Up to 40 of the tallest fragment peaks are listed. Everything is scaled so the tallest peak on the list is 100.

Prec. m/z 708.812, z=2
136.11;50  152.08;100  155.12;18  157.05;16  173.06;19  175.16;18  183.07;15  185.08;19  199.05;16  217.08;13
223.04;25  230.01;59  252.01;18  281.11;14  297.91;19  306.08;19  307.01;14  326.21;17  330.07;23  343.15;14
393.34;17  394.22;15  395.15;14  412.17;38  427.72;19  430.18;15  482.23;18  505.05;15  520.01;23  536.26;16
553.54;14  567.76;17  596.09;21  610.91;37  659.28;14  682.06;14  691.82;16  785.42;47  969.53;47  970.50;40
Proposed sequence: unassigned

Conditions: This one is from Mus musculus. Recorded for this sample: material: endothelial cells; extract: phosphopeptide enrichment, TiO2. Analysis was carried out on Orbitrap Fusion Lumos. Fragment m/z values are accurate only to about 0.5.